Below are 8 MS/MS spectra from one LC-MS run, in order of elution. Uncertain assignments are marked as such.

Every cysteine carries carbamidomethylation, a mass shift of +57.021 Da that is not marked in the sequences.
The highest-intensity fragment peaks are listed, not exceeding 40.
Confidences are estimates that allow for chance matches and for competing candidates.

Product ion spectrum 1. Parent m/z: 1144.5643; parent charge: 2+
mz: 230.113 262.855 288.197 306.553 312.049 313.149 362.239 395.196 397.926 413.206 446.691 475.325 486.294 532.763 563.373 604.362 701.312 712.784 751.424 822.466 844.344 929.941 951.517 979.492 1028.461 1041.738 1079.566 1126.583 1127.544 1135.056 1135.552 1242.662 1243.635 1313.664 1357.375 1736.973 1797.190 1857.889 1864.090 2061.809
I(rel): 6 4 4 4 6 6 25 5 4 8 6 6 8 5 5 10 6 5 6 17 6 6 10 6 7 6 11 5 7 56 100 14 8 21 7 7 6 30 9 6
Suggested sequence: QTTVSNSQQAYQEAFEISKK via the M+1 peak
Confidence in the match: 80%
Identified fragments:
| m/z | ion |
|---|---|
| 362.24 | y3 |
| 475.33 | y4 |
| 604.36 | y5 |
| 751.42 | y6 |
| 822.47 | y7 |
| 951.52 | y8 |
| 1079.57 | y9 |
| 1313.66 | y11 |
| 1857.89 | y16 |
| 230.11 | b2 |
| 313.15 | b3-H2O |
| 413.21 | b4-NH3 |
| 701.31 | b7-NH3 |
| 1028.46 | b10-NH3 |
| 1135.06 | precursor-H2O++ |
| 1135.55 | precursor-NH3++ |

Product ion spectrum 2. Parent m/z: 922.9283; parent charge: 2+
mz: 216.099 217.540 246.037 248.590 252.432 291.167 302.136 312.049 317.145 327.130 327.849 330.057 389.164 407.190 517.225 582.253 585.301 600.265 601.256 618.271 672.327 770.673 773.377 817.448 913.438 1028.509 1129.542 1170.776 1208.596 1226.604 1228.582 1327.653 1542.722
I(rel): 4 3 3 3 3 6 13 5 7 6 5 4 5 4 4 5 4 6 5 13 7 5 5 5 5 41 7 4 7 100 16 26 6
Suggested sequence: TAESQTPTPSATSFFSGK via the M+1 peak
Confidence in the match: 90%
Mods: none
Order taken from the database: T1-E3, S10-A11, S16-K18
Identified fragments:
| m/z | ion |
|---|---|
| 291.17 | y3 |
| 585.30 | y5 |
| 672.33 | y6 |
| 773.38 | y7 |
| 1028.51 | y10 |
| 1129.54 | y11 |
| 1226.60 | y12 |
| 1327.65 | y13 |
| 1542.72 | y15 |
| 302.14 | b3 |
| 389.16 | b4 |
| 517.23 | b5 |
| 618.27 | b6 |
| 913.44 | b9 |
| 1208.60 | y12-H2O |
| 600.27 | b6-H2O |
| 601.26 | b6-NH3 |
| 216.10 | internal SQ |
| 317.15 | internal SQT |
| 407.19 | internal ATSF |

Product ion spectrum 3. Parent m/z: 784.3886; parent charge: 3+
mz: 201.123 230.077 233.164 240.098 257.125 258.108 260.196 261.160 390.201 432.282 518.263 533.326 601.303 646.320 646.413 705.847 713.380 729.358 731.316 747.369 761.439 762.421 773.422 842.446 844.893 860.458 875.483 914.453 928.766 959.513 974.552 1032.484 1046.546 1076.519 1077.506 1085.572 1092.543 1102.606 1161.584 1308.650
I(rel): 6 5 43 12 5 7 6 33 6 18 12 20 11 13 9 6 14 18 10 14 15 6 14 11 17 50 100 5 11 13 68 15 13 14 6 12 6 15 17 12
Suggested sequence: FLEQQTLCN(deam)NQVNDLTTALK
Confidence in the match: 40%
Other contenders: FLEQQTLCNN(deam)QVNDLTTALK (40%); FLEQQTLCNNQVNDLTTALK via the M+1 peak (15%)
Identified fragments under the best match:
| m/z | ion |
|---|---|
| 260.20 | y2 |
| 432.28 | y4 |
| 533.33 | y5 |
| 646.41 | y6 |
| 761.44 | y7 |
| 875.48 | y8 |
| 974.55 | y9 |
| 1102.61 | y10 |
| 261.16 | b2 |
| 390.20 | b3 |
| 518.26 | b4 |
| 646.32 | b5 |
| 747.37 | b6 |
| 860.46 | b7 |
| 1085.57 | y10-NH3 |
| 729.36 | b6-H2O |
| 842.45 | b7-H2O |
| 233.16 | a2 |
| 230.08 | internal N(deam)N |
| 240.10 | internal EQ-H2O |
| 257.13 | internal QQ |
| 258.11 | internal EQ |

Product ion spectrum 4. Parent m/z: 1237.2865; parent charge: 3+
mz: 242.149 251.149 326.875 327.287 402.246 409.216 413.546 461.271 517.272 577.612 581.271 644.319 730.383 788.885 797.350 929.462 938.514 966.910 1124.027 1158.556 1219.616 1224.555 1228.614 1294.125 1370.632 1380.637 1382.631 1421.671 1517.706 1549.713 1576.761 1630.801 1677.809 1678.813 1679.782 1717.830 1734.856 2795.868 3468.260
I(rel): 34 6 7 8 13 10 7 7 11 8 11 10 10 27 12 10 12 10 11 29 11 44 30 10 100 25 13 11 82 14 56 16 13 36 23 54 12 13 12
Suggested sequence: IQLQQQQQQSCQ(deam)HLGLLTPVGVGEQLSEGDYAR
Confidence in the match: 35%
Other contenders: IQLQQQQQQSCQHLGLLTPVGVGEQLSEGDYAR via the M+1 peak (20%); IQLQQ(deam)QQQQSCQHLGLLTPVGVGEQLSEGDYAR (5%); IQLQQQ(deam)QQQSCQHLGLLTPVGVGEQLSEGDYAR (5%)
Identified fragments under the best match:
| m/z | ion |
|---|---|
| 409.22 | y3 |
| 581.27 | y5 |
| 797.35 | y7 |
| 1224.56 | y11 |
| 1380.64 | y13 |
| 1576.76 | y15 |
| 788.89 | y15++ |
| 1677.81 | y16 |
| 1294.13 | y24++ |
| 1734.86 | y31++ |
| 242.15 | b2 |
| 1370.63 | b11 |
| 251.15 | internal HL |

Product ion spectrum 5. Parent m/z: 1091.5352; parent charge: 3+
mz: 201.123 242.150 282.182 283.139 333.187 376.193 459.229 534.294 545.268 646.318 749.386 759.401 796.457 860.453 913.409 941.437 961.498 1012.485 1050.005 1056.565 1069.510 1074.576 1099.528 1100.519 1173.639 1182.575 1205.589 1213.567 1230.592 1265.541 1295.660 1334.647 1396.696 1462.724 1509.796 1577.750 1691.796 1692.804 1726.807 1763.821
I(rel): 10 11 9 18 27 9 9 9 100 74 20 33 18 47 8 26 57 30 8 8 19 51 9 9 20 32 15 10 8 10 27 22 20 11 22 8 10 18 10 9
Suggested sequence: TRSNPENNVGLITLANDCEVLTTLTPDTGR via the M+1 peak
Confidence in the match: 85%
Mods: only the fixed ones
Order taken from the database: T1-N4, P5-N8, C18-E19, P26-D27, T28-R30
Identified fragments:
| m/z | ion |
|---|---|
| 333.19 | y3 |
| 545.27 | y5 |
| 646.32 | y6 |
| 759.40 | y7 |
| 860.45 | y8 |
| 961.50 | y9 |
| 1074.58 | y10 |
| 1173.64 | y11 |
| 1462.72 | y13 |
| 1577.75 | y14 |
| 1691.80 | y15 |
| 459.23 | b4 |
| 913.41 | b8 |
| 1012.49 | b9 |
| 1069.51 | b10 |
| 1182.58 | b11 |
| 1295.66 | b12 |
| 1396.70 | b13 |
| 1509.80 | b14 |
| 1050.01 | b19++ |
| 1099.53 | b20++ |
| 1056.57 | y10-H2O |
| 1692.80 | y15 isotope |

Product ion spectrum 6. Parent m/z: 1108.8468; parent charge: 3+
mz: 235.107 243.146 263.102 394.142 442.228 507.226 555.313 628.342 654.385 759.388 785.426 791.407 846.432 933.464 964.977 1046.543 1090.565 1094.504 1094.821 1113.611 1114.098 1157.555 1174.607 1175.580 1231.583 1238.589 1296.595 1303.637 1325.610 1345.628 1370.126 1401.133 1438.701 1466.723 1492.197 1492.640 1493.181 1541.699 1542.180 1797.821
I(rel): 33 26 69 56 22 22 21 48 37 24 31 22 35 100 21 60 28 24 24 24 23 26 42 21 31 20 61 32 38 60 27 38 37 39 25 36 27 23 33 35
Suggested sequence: (carb)-AKVDEFPLCGHMVSDEYEQLSSEALEAAR
Confidence in the match: 90%
Mods: carbamylation on the N-terminus
Order taken from the database: A1-K2, V3-E5, P7-V13, S14-E16, E23-R29
Identified fragments:
| m/z | ion |
|---|---|
| 759.39 | y7 |
| 846.43 | y8 |
| 933.46 | y9 |
| 1046.54 | y10 |
| 1174.61 | y11 |
| 1303.64 | y12 |
| 1466.72 | y13 |
| 1797.82 | y16 |
| 1296.60 | y23++ |
| 1370.13 | y24++ |
| 1541.70 | y27++ |
| 243.15 | b2 |

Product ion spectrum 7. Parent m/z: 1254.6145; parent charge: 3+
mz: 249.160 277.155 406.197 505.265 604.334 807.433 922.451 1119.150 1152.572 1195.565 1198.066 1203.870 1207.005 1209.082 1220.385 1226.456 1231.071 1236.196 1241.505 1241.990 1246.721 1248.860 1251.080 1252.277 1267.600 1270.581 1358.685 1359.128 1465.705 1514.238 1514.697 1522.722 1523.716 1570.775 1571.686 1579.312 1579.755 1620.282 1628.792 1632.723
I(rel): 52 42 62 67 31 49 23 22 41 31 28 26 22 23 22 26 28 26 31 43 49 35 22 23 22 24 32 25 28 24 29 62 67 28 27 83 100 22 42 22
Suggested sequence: YLEVVLNTLQQASQAQ(deam)VDKSDYDMVDYLNELR
Confidence in the match: 30%
Other contenders: YLEVVLNTLQQASQ(deam)AQVDKSDYDMVDYLNELR (30%); YLEVVLNTLQQASQAQVDKSDYDMVDYLNELR via the M+1 peak (20%)
Identified fragments under the best match:
| m/z | ion |
|---|---|
| 807.43 | y6 |
| 1152.57 | y9 |
| 1267.60 | y10 |
| 1632.72 | y13 |
| 1231.07 | y21++ |
| 1359.13 | y23++ |
| 1579.76 | y27++ |
| 277.16 | b2 |
| 406.20 | b3 |
| 505.27 | b4 |
| 604.33 | b5 |
| 1514.70 | y26-NH3++ |
| 1620.28 | y28-H2O++ |
| 249.16 | a2 |

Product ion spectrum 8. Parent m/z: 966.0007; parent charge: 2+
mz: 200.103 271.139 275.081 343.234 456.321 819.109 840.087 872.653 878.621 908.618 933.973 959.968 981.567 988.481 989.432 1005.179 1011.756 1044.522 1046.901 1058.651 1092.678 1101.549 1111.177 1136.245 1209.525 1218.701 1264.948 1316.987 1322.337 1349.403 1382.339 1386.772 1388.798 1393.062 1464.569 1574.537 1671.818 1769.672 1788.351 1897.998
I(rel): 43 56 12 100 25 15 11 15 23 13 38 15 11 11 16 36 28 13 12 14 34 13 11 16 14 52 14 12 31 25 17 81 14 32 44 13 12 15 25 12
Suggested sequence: (carb)-GVACNPACFITQLLPVK
Confidence in the match: 90%
Mods: carbamylation on the N-terminus
Order taken from the database: G1-V2, C4-N5, P6-A7, F9-L13, P15-K17
Identified fragments:
| m/z | ion |
|---|---|
| 343.23 | y3 |
| 456.32 | y4 |
| 1058.65 | y9 |
| 1218.70 | y10 |
| 1386.77 | y12 |
| 200.10 | b2 |
| 271.14 | b3 |

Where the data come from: The sample was taken from Homo sapiens. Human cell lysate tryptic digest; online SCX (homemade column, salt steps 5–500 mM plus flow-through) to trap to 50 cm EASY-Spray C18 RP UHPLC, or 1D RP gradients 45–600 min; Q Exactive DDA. Sample conditions: material: cell lysate tryptic digest; method: 1D RP UHPLC-MS/MS, 600 min gradient. Enzyme: trypsin. The technique used to fragment the peptides was HCD.